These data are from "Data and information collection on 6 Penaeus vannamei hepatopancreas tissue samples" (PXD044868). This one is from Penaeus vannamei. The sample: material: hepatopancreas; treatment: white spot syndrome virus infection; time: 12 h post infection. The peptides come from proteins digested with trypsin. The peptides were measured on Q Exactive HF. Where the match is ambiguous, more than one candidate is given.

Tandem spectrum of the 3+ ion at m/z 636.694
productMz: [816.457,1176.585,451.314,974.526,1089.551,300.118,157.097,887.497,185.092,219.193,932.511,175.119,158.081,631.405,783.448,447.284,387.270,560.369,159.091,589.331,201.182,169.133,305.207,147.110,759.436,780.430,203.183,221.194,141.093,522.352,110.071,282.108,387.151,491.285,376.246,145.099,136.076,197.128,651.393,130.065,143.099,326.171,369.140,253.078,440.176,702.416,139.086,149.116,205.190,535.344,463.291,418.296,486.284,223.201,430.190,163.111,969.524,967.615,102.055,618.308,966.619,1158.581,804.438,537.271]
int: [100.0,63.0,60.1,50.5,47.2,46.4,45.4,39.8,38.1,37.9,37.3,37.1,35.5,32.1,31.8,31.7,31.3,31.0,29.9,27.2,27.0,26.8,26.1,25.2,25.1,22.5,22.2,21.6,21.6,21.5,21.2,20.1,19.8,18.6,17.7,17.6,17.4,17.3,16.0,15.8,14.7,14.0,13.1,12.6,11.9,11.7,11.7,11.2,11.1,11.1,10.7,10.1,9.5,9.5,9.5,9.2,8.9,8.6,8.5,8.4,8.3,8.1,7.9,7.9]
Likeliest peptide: (itraq8)-AAIAWDPVEEAK(itraq8)
Confidence in the match: secure
Alternatives: nothing close
Formula: C73[13C]14H138N20[15N]2O25 | Share of listed intensity explained: 20% | Bonds covered: 9 of 11 | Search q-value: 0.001 | Protein match: protein-tyrosine-phosphatase (C7M84_002575, A0A423TQH5) | Position in protein: 475-486 | Species: Penaeus vannamei | Peptide ends: one end was not made by the enzyme
Annotated peaks:
451.314	y1
522.352	y2
651.393	y3
780.430	y4
376.246	b1
447.284	b2
560.369	b3
631.405	b4
932.511	b6
102.055	imm(E)
159.091	imm(W)